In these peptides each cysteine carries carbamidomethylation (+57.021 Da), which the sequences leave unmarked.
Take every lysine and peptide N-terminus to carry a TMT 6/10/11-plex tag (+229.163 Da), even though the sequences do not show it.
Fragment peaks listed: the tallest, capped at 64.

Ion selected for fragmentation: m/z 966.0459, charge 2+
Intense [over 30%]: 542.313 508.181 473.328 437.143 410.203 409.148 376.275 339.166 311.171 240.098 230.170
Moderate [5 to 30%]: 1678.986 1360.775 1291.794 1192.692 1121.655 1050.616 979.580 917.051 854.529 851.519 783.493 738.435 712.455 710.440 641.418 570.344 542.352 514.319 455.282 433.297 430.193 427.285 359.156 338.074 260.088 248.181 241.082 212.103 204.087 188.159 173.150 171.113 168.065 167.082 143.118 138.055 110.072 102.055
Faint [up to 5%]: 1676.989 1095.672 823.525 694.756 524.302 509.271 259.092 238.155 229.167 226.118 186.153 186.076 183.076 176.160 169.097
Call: PQSPVIQAAAVS[Phospho]PK (99%)
Modified residues: phosphorylation on S12; Precursor mass error: +4.0 ppm; Backbone bonds with an ion: 10 of 13; Species: Homo sapiens; Neutral mass: 1930.077 Da; Stretches of unproven order: P1-Q2, P4-V5, V11-S12
Matched peaks:
473.328: y2
230.170: intact tag
409.148: int AAVS[Phospho]
376.275: y1
542.313: b3
455.282: b2
641.418: y4-H3PO4
738.435: b5
514.319: a3
851.519: b6
917.051: precursor-H3PO4++
1192.692: b10
1121.655: b9
712.455: y5-H3PO4
542.352: y3-H3PO4
854.529: y7-H3PO4
979.580: b7
427.285: a2
1050.616: b8
783.493: y6-H3PO4
710.440: a5
1360.775: b12-H3PO4
823.525: a6
1095.672: y9-H3PO4
524.302: b3-H2O

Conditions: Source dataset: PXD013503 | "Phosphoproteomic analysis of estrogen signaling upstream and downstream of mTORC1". The analysed material came from Homo sapiens. Conditions of this sample: strain: MCF-7; material: cells; mixed conditions: estrogen; estrogen plus rapamycin. Instrument = Q Exactive.